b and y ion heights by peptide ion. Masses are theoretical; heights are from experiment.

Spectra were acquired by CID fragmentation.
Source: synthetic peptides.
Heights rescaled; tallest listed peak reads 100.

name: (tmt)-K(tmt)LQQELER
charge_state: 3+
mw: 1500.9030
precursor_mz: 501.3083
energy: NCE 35
x: [175.119, 294.218, 304.162, 350.760, 414.789, 417.246, 458.248, 478.818, 543.340, 546.288, 587.428, 599.882, 664.403, 674.347, 802.405, 915.489]
abundance: [14, 8, 1, 8, 17, 12, 1, 11, 53, 3, 2, 27, 100, 44, 3, 3]
ion: ["y1", "b1++", "y2", "b2++", "b3++", "y3", "y7++", "b4++", "b5++", "y4", "b1", "b6++", "b7++", "y5", "y6", "y7"]

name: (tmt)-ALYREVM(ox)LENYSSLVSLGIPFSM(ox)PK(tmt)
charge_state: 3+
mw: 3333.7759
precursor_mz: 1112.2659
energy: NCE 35
x: [376.276, 473.328, 476.262, 532.804, 620.364, 675.868, 707.396, 814.421, 854.464, 857.937, 862.498, 901.453, 951.517, 957.995, 961.567, 993.034, 1007.529, 1051.046, 1057.556, 1064.601, 1121.623, 1136.098, 1192.640, 1234.707, 1241.167, 1314.701, 1321.739, 1350.729, 1358.217, 1420.807, 1431.735, 1480.261, 1627.835]
abundance: [2, 9, 7, 1, 1, 1, 2, 2, 1, 1, 1, 2, 63, 5, 2, 1, 12, 8, 8, 8, 11, 46, 100, 3, 1, 2, 8, 2, 2, 2, 10, 2, 1]
ion: ["y1", "y2", "y6++", "y7++", "y3", "b9++", "y4", "b11++", "y5", "b12++", "b5", "b13++", "y6", "b14++", "b6", "y16++", "b15++", "b16++", "y17++", "y7", "y8", "b18++", "b19++", "y9", "b20++", "b21++", "y10", "b9", "b22++", "y11", "b23++", "b24++", "b11"]

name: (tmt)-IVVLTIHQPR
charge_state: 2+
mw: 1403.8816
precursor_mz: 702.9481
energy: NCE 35
x: [272.172, 343.254, 376.214, 400.230, 442.323, 503.337, 531.825, 537.289, 541.391, 567.366, 615.892, 650.373, 654.475, 751.421, 755.523, 864.505, 868.607, 963.573, 1005.666, 1062.642, 1133.724, 1230.777]
abundance: [9, 65, 7, 9, 51, 15, 4, 22, 36, 35, 4, 17, 32, 44, 24, 50, 14, 64, 10, 100, 16, 6]
ion: ["y2", "b1", "y6++", "y3", "b2", "b7++", "y9++", "y4", "b3", "b8++", "b9++", "y5", "b4", "y6", "b5", "y7", "b6", "y8", "b7", "y9", "b8", "b9"]

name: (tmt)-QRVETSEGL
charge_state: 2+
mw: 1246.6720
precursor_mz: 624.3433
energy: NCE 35
x: [189.123, 318.166, 358.229, 371.724, 405.198, 422.248, 465.764, 506.246, 514.330, 530.285, 558.796, 613.398, 742.441, 843.489, 890.458, 930.521, 1059.563, 1116.585]
abundance: [2, 2, 14, 27, 3, 7, 12, 2, 7, 100, 62, 4, 7, 4, 6, 5, 7, 3]
ion: ["y2", "y3", "b1", "b4++", "y4", "b5++", "b6++", "y5", "b2", "b7++", "b8++", "b3", "b4", "b5", "y8", "b6", "b7", "b8"]

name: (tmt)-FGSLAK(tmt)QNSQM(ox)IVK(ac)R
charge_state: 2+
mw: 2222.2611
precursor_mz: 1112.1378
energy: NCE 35
x: [345.224, 377.239, 434.260, 444.293, 460.255, 521.292, 557.377, 581.306, 595.869, 634.376, 652.890, 696.406, 704.412, 705.413, 759.935, 795.453, 832.471, 833.953, 851.995, 890.495, 895.511, 919.503, 924.022, 940.029, 1025.082, 1033.546, 1062.671, 1161.604, 1190.730, 1304.773, 1391.805, 1518.862, 1519.863, 1589.900, 1666.899, 1702.984, 1779.983, 1790.016, 1847.037, 1879.051]
abundance: [9, 11, 4, 9, 3, 15, 17, 1, 4, 24, 5, 3, 6, 25, 20, 11, 74, 19, 19, 25, 11, 12, 40, 28, 39, 57, 100, 17, 30, 30, 14, 14, 28, 13, 6, 1, 8, 2, 12, 8]
ion: ["y2", "b1", "b2", "y3", "y7++", "b3", "y4", "y9++", "b7++", "b4", "b8++", "b9++", "y5", "b5", "y10++", "y11++", "y6", "b11++", "y12++", "b12++", "y13++", "y7", "y14++", "b13++", "b14++", "y8", "b6", "y9", "b7", "b8", "b9", "y10", "b10", "y11", "b11", "y12", "b12", "y13", "y14", "b13"]

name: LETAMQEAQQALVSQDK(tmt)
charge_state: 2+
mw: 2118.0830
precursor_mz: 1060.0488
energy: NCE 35
x: [344.182, 376.276, 415.219, 491.303, 546.259, 559.324, 619.361, 658.872, 674.318, 706.393, 787.423, 803.360, 805.462, 852.943, 874.398, 888.462, 918.546, 938.985, 989.583, 1002.456, 1003.507, 1117.641, 1130.515, 1201.552, 1245.700, 1314.636, 1316.737, 1413.704, 1445.780, 1500.736, 1573.838, 1628.795, 1704.879, 1743.822]
abundance: [1, 25, 1, 9, 24, 2, 18, 2, 9, 100, 5, 16, 40, 3, 21, 3, 37, 3, 39, 14, 11, 21, 20, 23, 20, 18, 21, 34, 13, 5, 6, 3, 1, 10]
ion: ["b3", "y1", "b4", "y2", "b5", "y8++", "y3", "y10++", "b6", "y4", "y12++", "b7", "y5", "y13++", "b8", "y14++", "y6", "y15++", "y7", "b9", "y16++", "y8", "b10", "b11", "y9", "b12", "y10", "b13", "y11", "b14", "y12", "b15", "y13", "b16"]

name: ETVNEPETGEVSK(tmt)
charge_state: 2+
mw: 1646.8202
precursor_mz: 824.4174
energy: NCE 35
x: [376.276, 444.209, 463.308, 538.295, 562.376, 573.251, 602.817, 659.838, 691.419, 709.372, 748.440, 759.896, 799.347, 849.488, 900.395, 957.416, 978.531, 1075.583, 1086.459, 1185.527, 1204.626, 1272.559, 1318.669]
abundance: [7, 1, 19, 24, 13, 11, 2, 10, 6, 10, 18, 2, 3, 12, 3, 2, 3, 100, 3, 5, 6, 3, 4]
ion: ["y1", "b4", "y2", "y8++", "y3", "b5", "y9++", "y10++", "y4", "y11++", "y5", "y12++", "b7", "y6", "b8", "b9", "y7", "y8", "b10", "b11", "y9", "b12", "y10"]